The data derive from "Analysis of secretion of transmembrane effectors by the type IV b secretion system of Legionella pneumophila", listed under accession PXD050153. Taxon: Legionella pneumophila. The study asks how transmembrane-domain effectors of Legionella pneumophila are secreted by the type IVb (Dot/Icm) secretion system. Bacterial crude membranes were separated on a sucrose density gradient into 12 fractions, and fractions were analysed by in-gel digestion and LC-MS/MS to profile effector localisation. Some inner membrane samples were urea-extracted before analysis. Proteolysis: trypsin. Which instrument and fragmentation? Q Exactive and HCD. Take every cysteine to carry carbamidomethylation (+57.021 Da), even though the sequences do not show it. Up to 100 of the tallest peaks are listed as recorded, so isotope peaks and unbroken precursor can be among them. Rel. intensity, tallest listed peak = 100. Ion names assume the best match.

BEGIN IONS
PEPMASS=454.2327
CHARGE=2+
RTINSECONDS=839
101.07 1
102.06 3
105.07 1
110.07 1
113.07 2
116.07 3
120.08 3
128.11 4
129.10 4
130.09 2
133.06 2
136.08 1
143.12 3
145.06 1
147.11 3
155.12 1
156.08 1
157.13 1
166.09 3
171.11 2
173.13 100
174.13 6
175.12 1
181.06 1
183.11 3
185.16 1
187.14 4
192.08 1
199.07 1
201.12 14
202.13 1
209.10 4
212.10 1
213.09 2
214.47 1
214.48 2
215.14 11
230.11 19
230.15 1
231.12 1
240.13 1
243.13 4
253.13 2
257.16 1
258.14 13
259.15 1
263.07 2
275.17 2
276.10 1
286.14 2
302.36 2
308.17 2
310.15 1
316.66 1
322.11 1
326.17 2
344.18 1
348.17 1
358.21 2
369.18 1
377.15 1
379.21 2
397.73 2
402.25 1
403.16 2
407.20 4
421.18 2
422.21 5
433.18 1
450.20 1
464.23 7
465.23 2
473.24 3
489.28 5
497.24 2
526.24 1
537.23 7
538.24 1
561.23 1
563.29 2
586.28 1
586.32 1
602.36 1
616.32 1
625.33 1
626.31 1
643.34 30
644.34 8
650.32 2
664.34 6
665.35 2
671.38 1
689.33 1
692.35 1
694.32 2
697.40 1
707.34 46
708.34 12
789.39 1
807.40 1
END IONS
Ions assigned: 173.13 a2, 707.34 y6, 643.34 y6-CH4SO, 201.12 b2, 258.14 b3, 708.34 y6 13C, 644.34 y6-CH4SO 13C, 537.23 y4, 174.13 a2 13C, 422.21 y3, 129.10 y1-H2O, 473.24 y4-CH4SO, 143.12 int IG-CO, 147.11 y1, 183.11 b2-H2O, 650.32 y5, 358.21 y3-CH4SO, 275.17 y2, 286.14 int GLD, 171.11 int IG, 263.07 int DM(+15.99), 130.09 y1-NH3, 257.16 y2-H2O, 689.33 y6-H2O, 586.32 y5-CH4SO, 538.24 y4 13C, 259.15 b3 13C, 101.07 Imm-Q, 240.13 b3-H2O, 433.18 int GLDM(+15.99), 230.15 a3, 202.13 b2 13C, 276.10 int M(+15.99)Q
Putative peptide: SIGLDM(+15.99)QK (99%)
PTMs: oxidation on M6; Bond coverage: 6 of 7; Precursor neutral mass: 906.451 Da; Order not shown by the fragments: S1-I2